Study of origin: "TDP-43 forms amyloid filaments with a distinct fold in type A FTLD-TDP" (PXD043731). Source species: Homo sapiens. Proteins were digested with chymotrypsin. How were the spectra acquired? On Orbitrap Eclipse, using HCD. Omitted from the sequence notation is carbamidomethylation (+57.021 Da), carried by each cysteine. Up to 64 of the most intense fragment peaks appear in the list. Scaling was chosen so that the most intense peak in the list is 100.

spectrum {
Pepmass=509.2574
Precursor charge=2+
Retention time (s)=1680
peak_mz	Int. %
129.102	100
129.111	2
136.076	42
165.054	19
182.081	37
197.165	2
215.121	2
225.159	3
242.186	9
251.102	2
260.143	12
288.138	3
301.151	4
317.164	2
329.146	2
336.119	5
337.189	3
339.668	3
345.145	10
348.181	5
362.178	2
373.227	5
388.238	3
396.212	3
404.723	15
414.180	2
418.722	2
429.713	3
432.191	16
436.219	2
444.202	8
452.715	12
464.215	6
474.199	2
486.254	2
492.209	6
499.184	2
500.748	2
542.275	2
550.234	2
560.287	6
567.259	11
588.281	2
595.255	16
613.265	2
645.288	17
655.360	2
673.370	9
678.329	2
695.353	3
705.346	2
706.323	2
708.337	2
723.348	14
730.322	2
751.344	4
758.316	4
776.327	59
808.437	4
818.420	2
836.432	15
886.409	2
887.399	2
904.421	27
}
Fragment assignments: y(1) +Y 182.081, y(2) +Y 345.145, y(5) +KGD 645.288, y(6) +M 776.327, y(7) +K 904.421, y(7)++ 452.715, b(2) +LK 242.186, b(3) +M 373.227, b(6) +KGD 673.370, b(6)++ 337.189, b(7) +Y 836.432, b(7)++ 418.722, y(4)-H2O 499.184, y(6)-H2O 758.316, y(7)-H2O 886.409, y(7)-NH3 887.399, y(7)-NH3++ 444.202, b(2)-NH3 225.159, b(6)-H2O 655.360, b(7)-H2O 818.420, a(7) 808.437, precursor-NH3++ 500.748, KM internal 260.143, KGD internal 301.151, MKG internal 317.164, GDY internal 336.119, KMK internal 388.238, MKGD internal 432.191, KGDY internal 464.215, imm. Y 136.076
Leading candidate: LKMKGDYY 0.99
Modified residues: none | Molecular formula: C47H72N10O13S | Calculated mass: 1016.5001 Da | Error: +0.1 ppm | Matched intensity: 57% | Bonds covered: 5 of 7 | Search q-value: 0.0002 | Stretches of unproven order: K4-D6